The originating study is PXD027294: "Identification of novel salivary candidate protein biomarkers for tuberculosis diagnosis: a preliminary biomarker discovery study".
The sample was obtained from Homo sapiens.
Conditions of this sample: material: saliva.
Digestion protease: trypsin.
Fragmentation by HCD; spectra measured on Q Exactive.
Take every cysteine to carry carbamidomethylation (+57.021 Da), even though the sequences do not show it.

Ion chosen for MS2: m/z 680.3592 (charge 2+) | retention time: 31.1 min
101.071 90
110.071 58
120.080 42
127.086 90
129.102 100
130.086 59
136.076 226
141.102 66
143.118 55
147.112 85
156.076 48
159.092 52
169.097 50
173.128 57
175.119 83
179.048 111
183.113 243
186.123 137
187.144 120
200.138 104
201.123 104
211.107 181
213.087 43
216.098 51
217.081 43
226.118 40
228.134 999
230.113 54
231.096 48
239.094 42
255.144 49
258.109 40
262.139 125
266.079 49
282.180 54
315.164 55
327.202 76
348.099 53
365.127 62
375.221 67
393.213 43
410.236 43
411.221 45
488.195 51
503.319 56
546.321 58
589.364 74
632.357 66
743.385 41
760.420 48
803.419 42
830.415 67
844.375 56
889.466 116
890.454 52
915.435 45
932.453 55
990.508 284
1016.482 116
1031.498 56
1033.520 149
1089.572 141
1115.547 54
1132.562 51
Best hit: LNVTEQEK[Carbamyl]IDK
Conf.: 65%
Observed mass: 1358.704 Da
Ion assignments: 101.071: imm Q | 129.102: y1-H2O+ | 130.086: y1-NH3+ | 147.112: y1+ | 173.128: internal VT-CO | 183.113: internal VT-H2O | 200.138: a2+ | 201.123: internal VT | 211.107: b2-NH3+ | 213.087: internal TE-H2O | 228.134: b2+ | 230.113: internal EQ-CO | 231.096: internal TE | 258.109: internal EQ | 262.139: y2+ | 315.164: internal NVT | 327.202: b3+ | 375.221: y3+ | 393.213: y6-H2O++ | 410.236: b4-H2O+ | 411.221: b4-NH3+ | 488.195: internal TEQE | 546.321: y4+ | 803.419: y6+ | 915.435: y7-NH3+ | 932.453: y7+ | 1016.482: y8-NH3+ | 1033.520: y8+ | 1115.547: y9-NH3+ | 1132.562: y9+